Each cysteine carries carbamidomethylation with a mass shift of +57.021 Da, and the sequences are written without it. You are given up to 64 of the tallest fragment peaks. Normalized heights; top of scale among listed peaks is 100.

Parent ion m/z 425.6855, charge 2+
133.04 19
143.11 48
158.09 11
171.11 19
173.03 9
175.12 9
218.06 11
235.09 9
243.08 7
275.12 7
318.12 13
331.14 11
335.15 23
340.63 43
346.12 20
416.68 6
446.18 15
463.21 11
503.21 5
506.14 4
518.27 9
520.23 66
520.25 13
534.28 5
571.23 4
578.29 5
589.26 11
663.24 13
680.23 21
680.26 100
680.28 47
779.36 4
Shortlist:
1) AVCGQCR (secure, 99%)
Modifications: only the fixed ones; Calculated monoisotopic mass: 849.3585 Da; Bond coverage: 5 of 6; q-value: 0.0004; Precursor neutral mass: 849.356 Da; Order not shown by the fragments: A1-V2
Ion assignments:
133.04 19 n/a
143.11 48 n/a
158.09 11 y1-NH3
171.11 19 n/a
173.03 9 n/a
175.12 9 y1
218.06 11 internal CG
235.09 9 n/a
243.08 7 n/a
275.12 7 n/a
318.12 13 n/a
331.14 11 b3
335.15 23 y2
340.63 43 y5 2+
346.12 20 internal CGQ
416.68 6 precursor-H2O 2+
446.18 15 y3-NH3
463.21 11 y3
503.21 5 y4-NH3
506.14 4 n/a
518.27 9 n/a
520.23 66 y4
520.25 13 n/a
534.28 5 n/a
571.23 4 n/a
578.29 5 n/a
589.26 11 n/a
663.24 13 y5-NH3
680.23 21 n/a
680.26 100 y5
680.28 47 n/a
779.36 4 n/a

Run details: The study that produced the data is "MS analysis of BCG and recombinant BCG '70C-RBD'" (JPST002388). Sample conditions: organism: Mycobacterium bovis BCG; medium: Sauton medium; extract: SDS-PAGE gel band, in-gel trypsin digest. Proteins were proteolysed with trypsin. Spectrometer: TripleTOF 5600.